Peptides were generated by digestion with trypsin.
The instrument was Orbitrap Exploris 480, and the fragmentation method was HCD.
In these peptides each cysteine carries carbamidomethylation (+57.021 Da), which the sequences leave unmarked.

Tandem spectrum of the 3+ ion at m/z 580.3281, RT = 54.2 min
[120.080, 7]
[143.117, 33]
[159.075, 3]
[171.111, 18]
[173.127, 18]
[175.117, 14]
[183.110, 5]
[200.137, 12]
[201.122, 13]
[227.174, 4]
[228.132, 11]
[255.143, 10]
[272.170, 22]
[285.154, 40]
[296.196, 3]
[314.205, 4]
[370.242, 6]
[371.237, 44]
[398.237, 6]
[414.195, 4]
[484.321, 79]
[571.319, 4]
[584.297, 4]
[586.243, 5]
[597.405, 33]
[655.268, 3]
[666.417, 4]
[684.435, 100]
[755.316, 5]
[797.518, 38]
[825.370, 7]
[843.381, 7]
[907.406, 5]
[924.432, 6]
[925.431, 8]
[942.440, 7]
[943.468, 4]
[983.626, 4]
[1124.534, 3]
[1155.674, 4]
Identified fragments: 175.117 [y1 +R]; 272.170 [y2 +P]; 371.237 [y3 +V]; 484.321 [y4 +I]; 597.405 [y5 +L]; 684.435 [y6 +S]; 797.518 [y7 +I]; 983.626 [y9 +SV]; 1155.674 [y11 +GD]; 171.111 [b2 +GI]; 285.154 [b3 +N]; 398.237 [b4 +L]; 584.297 [b6 +GE]; 843.381 [b9 +GDS]; 942.440 [b10 +V]; 255.143 [y2-NH3]; 666.417 [y6-H2O]; 825.370 [b9-H2O]; 924.432 [b10-H2O]; 143.117 [a2]; 370.242 [a4]; 173.127 [int(IS-CO)]; 183.110 [int(IS-H2O)]; 200.137 [int(IN-CO)]; 201.122 [int(IS)]; 227.174 [int(LI)]; 228.132 [int(IN)]; 296.196 [int(ISL-H2O)]; 314.205 [int(ISL)]; 414.195 [int(NLGE)]
First choice: GINLGEGDSVISLIVPR
Estimated confidence: near certain, 99%
Close rivals: -
Modifications: none; Chemical formula: C76H131N21O25; Theoretical neutral mass: 1737.9625 Da; Precursor mass error: -0.0 ppm; Backbone bonds with an ion: 13 of 16; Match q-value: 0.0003; Neutral mass: 1737.962 Da; Order not fixed by the main ion series: G1-I2, G5-E6, G7-D8